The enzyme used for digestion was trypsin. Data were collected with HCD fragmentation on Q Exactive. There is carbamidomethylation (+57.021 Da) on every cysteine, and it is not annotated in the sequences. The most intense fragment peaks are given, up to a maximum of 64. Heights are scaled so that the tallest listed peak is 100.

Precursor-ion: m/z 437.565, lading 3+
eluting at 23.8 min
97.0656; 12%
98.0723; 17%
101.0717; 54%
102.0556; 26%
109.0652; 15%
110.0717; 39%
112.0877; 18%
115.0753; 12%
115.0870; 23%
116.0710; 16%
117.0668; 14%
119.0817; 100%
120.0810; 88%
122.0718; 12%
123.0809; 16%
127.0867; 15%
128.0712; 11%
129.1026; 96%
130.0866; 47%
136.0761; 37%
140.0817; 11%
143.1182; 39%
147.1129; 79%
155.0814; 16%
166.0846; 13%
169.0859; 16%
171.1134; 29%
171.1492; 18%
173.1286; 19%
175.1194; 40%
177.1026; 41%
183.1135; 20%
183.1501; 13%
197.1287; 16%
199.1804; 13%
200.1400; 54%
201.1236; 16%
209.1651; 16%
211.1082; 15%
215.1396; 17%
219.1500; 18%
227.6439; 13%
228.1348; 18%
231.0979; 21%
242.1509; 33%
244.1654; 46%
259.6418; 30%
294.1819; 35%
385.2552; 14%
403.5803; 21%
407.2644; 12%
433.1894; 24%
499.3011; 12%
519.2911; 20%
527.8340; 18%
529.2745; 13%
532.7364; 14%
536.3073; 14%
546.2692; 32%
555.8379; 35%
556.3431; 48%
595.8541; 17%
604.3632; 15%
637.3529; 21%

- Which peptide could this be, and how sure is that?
  M[Oxidation]REIQTELFK 0.99

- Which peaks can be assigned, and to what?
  {"y1-H2O": 129.1026, "immonium F": 120.0810, "y1": 147.1129, "immonium Q": 101.0717, "y1-NH3": 130.0866, "y2": 294.1819, "b4": 546.2692, "immonium E": 102.0556, "b3": 433.1894, "y5": 637.3529, "immonium R-NH3": 112.0877, "y4": 536.3073, "y3": 407.2644}

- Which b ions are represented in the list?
  b3 and b4.

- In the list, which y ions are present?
  y1, y2, y3, y4 and y5.